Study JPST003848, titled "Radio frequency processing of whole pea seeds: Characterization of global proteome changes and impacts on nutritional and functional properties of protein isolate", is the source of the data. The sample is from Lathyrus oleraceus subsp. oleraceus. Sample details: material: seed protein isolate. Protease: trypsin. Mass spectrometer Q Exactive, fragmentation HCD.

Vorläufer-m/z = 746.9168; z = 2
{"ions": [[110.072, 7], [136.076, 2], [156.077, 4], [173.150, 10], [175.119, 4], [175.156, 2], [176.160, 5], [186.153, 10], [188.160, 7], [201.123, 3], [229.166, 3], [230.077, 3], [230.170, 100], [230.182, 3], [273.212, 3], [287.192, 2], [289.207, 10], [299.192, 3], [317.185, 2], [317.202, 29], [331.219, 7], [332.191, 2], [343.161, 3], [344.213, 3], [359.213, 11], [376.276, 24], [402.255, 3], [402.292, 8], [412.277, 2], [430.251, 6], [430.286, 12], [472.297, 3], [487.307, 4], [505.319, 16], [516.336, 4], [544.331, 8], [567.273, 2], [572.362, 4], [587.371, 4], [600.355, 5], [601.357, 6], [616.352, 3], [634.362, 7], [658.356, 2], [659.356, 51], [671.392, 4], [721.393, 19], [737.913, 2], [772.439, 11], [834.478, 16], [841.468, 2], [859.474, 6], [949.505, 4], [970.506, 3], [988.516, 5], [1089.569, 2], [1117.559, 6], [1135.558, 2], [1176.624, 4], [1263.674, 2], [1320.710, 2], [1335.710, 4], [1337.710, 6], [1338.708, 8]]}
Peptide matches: {"(tmt)-SLNDISEEK(tmt)": "99%"}
PTMs: a TMT 6/10/11-plex tag on the N-terminus and a TMT 6/10/11-plex tag on K9
Molecular formula: C58[13C]8H111N13[15N]2O23
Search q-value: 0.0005
Protein: inositol-1,3,4-trisphosphate 5/6-kinase (KIW84_041840, A0A9D4XB81)
Protein positions: 12-20
Observed mass: 1491.819 Da
Fragment annotation: {"201.123": "IS internal", "230.077": "ND internal", "230.170": "intact tag", "289.207": "a1", "317.202": "b1", "343.161": "LND internal", "376.276": "y1", "402.292": "a2", "412.277": "b2-18", "430.286": "b2", "487.307": "y2-18", "505.319": "y2", "516.336": "a3", "544.331": "b3", "616.352": "y3-18", "634.362": "y3", "659.356": "b4", "721.393": "y4", "737.913": "parent-18^2+", "772.439": "b5", "834.478": "y5", "841.468": "b6-18", "859.474": "b6", "949.505": "y6", "970.506": "b7-18", "988.516": "b7", "1089.569": "a8", "1117.559": "b8", "1176.624": "y8"}